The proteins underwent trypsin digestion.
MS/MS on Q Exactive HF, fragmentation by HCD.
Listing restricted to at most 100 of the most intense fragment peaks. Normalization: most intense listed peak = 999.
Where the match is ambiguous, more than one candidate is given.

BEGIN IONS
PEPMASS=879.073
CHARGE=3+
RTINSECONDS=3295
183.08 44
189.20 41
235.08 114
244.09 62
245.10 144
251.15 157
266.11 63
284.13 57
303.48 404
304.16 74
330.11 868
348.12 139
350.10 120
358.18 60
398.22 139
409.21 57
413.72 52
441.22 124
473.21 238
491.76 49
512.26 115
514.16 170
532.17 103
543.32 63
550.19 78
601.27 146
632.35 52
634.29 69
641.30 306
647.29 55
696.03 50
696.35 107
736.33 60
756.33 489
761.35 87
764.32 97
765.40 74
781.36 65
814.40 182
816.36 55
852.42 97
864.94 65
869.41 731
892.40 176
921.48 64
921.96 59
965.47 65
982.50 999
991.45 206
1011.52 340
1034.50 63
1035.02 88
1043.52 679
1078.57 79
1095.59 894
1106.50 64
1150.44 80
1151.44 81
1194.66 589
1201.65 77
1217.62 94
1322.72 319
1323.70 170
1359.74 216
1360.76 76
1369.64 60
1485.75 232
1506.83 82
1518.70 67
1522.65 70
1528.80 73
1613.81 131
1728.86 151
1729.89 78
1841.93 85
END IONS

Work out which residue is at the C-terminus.
R, arginine.

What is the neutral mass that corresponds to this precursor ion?
Multiplying (m/z − 1.00728) by 3 gives a neutral mass of 2634.197 Da.

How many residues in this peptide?
Number of residues: 22.

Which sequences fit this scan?
EAM[+15.9949]SDPM[+15.9949]LDQYQVILLDEAHER, probability 0.99

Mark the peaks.
y2: 304.16
y3: 441.22
y4: 512.26
y5: 641.30
y6: 756.33
y7: 869.41
y8: 982.50
y8 2+: 491.76
y9: 1095.59
y10: 1194.66
y11: 1322.72
y12: 1485.75
y13: 1613.81
y14: 1728.86
y14 2+: 864.94
y15: 1841.93
y15 2+: 921.48
y17 2+: 1043.52
b3: 348.12
b5: 550.19
b10: 1150.44
y8-NH3: 965.47
y9-NH3: 1078.57
y17-CH4SO 2+: 1011.52
y17-H2O 2+: 1034.50
y17-NH3 2+: 1035.02
b2-H2O: 183.08
b3-CH4SO: 284.13
b3-H2O: 330.11
b5-H2O: 532.17
b13-H2O: 1522.65
int M[+15.9949]S: 235.08
int DQ: 244.09
int PM[+15.9949]: 245.10
int M[+15.9949]SD: 350.10
int PM[+15.9949]L: 358.18
int DPM[+15.9949]L: 473.21
int PM[+15.9949]LDQ: 601.27
b10 13C: 1151.44

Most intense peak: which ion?
m/z 982.50 = y8; the last 8 residues (LLDEAHER), charge 1+.

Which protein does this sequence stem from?
ATP-dependent RNA helicase DHX15 homolog (Dhx15, Q7K3M5), residues 177 to 198.